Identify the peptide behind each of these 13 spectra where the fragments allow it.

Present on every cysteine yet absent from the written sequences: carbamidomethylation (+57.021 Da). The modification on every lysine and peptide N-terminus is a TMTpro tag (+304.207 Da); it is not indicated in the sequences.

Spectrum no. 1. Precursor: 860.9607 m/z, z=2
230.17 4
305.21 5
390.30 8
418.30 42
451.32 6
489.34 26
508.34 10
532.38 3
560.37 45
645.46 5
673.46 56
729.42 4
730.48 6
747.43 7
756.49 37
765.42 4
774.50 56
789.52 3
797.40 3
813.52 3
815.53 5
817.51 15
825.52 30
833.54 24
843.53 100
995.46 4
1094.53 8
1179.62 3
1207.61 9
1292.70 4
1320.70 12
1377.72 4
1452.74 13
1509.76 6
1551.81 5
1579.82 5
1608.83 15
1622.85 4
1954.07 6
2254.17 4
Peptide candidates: none found

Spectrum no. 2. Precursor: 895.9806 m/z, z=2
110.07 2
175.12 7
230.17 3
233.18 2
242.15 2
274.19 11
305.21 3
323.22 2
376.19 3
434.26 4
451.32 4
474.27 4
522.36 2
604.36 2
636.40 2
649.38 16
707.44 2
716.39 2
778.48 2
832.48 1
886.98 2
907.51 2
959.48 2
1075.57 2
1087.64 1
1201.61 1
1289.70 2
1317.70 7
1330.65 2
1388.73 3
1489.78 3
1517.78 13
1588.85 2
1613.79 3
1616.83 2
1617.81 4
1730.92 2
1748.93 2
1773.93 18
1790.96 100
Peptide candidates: unassigned

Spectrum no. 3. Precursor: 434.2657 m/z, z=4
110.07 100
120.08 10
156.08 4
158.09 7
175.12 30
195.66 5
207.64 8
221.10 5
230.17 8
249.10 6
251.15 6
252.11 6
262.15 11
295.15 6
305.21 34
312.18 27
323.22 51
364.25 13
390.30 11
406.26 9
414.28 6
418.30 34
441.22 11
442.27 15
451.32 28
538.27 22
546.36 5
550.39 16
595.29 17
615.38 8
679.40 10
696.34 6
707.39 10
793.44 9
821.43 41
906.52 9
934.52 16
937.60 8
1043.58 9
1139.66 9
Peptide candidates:
1. HQHNIHLVK, very likely, 90%
Assignments: 451.32: y1; 550.39: y2; 442.27: b1; 707.39: b3; 821.43: b4; 934.52: b5; 312.18: b5+++; 414.28: a1; 679.40: a3; 793.44: a4; 906.52: a5; 252.11: int. HN; 110.07: imm(H); 305.21: whole tag

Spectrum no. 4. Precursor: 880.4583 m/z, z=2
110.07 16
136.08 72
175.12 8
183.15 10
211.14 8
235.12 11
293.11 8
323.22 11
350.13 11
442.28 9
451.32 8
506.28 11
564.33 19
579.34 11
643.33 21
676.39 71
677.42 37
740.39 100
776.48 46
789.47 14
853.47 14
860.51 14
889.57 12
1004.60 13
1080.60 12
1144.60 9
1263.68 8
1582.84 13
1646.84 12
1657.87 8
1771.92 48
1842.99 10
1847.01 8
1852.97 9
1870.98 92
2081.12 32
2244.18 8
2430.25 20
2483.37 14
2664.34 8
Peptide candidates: unidentified

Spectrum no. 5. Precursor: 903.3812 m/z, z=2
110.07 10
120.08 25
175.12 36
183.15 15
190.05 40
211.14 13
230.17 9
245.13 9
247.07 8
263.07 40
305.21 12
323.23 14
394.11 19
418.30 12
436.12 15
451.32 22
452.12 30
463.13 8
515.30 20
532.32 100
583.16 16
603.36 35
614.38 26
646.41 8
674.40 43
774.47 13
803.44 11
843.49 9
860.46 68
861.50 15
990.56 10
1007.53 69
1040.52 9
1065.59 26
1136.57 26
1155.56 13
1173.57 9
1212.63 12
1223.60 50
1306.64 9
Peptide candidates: no peptide assigned

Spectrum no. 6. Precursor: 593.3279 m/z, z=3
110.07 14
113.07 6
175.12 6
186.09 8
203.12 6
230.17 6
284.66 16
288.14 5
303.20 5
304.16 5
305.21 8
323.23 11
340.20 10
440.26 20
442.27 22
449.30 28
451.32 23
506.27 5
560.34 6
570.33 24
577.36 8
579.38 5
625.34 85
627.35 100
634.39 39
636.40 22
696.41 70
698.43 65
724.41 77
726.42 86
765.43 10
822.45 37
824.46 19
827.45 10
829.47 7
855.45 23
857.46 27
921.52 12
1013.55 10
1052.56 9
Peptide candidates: unassigned

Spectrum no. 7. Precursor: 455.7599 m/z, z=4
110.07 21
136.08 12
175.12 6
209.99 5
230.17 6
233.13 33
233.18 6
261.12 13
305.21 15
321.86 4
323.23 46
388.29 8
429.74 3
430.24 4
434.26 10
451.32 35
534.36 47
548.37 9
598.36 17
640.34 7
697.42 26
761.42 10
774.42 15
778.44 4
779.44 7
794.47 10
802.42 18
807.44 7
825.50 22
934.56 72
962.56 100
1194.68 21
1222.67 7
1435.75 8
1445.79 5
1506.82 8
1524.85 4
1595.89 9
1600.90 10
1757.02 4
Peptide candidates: no peptide assigned

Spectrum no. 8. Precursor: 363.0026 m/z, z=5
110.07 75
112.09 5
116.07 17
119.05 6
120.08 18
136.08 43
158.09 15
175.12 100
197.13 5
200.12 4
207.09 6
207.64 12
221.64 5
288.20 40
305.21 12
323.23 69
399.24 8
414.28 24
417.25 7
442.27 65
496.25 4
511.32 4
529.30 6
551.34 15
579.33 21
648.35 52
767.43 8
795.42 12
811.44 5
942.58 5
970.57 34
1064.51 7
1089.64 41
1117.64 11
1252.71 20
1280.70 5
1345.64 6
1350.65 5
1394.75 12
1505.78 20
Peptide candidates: no confident match

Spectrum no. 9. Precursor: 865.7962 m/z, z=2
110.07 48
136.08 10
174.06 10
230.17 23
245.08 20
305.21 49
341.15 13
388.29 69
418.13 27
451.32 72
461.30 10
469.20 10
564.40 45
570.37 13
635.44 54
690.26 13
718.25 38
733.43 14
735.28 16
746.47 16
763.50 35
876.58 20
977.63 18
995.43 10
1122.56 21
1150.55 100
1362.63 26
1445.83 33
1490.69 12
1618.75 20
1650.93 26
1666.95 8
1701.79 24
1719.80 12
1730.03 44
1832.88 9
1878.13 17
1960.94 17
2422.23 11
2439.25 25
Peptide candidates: unidentified

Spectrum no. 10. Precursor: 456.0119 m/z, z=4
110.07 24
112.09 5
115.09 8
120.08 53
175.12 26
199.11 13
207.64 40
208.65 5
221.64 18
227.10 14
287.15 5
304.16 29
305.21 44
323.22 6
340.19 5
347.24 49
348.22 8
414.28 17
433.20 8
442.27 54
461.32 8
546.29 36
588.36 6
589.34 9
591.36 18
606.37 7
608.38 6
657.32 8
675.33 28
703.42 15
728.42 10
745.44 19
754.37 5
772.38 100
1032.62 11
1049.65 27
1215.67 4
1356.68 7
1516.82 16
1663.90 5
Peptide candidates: unidentified

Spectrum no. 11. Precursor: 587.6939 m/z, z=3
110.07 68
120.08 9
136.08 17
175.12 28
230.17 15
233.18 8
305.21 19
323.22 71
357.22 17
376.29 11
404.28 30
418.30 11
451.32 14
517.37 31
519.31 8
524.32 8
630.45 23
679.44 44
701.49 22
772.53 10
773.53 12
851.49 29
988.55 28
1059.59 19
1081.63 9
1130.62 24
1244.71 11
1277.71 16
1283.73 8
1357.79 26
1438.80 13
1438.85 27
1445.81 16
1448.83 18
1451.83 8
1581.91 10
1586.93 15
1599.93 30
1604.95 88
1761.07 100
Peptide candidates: unidentified

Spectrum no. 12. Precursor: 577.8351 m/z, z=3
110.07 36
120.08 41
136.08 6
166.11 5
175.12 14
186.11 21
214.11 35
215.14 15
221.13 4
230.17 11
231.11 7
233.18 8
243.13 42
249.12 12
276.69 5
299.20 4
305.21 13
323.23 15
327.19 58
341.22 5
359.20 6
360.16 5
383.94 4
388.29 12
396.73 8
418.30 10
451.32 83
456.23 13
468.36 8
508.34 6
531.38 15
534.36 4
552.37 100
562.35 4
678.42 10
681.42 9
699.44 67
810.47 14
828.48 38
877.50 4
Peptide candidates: no confident match

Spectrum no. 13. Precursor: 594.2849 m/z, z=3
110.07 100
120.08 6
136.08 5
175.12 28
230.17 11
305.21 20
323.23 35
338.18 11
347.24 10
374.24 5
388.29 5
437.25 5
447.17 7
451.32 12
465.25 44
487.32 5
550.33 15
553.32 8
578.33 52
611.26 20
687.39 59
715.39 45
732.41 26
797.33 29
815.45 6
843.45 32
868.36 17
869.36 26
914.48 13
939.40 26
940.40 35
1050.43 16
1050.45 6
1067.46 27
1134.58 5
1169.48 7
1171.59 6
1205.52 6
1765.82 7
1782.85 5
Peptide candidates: no confident match

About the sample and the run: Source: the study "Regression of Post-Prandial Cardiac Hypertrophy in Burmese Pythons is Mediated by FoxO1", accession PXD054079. Organism of origin: Python bivittatus. Proteins were subjected to digestion with trypsin. Acquisition instrument: Q Exactive HF-X. Note that fragments of known charge are reported as if singly charged.